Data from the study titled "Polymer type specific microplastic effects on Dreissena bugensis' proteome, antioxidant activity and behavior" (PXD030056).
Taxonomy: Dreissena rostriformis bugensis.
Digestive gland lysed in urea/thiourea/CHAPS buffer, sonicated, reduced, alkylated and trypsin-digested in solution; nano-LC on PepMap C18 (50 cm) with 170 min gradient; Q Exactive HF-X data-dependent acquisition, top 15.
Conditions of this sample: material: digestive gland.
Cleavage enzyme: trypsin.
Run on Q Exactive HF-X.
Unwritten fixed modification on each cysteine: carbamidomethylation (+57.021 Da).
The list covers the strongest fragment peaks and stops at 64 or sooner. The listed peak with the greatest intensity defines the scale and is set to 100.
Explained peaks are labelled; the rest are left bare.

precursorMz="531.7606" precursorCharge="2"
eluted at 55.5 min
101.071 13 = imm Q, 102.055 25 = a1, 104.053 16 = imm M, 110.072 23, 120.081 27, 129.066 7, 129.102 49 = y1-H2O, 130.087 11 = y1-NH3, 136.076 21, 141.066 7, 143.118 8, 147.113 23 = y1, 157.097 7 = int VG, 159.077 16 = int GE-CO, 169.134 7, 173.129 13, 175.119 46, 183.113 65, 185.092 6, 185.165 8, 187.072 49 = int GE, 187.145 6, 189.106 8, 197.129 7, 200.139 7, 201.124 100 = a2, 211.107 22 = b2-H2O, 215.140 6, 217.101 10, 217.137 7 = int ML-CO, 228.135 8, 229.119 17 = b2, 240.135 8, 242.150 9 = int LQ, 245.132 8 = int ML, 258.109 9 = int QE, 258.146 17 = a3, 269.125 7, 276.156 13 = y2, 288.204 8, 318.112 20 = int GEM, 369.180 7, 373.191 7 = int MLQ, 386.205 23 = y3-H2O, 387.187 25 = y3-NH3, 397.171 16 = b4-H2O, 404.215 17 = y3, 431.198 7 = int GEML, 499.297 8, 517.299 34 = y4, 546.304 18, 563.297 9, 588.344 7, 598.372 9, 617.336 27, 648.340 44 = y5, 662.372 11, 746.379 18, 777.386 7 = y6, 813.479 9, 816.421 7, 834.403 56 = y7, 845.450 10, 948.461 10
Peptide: EVGEMLQEK
P(correct): 99%
Monoisotopic mass: 1061.5063 Da | Share of listed intensity explained: 59% | Backbone bonds with an ion: 7 of 8 | Source protein: AP-3 complex subunit delta domain-containing protein (DPMN_085914, A0A9D4BKP6) | Observed mass: 1061.507 Da | Residues the ladder does not order: E1-V2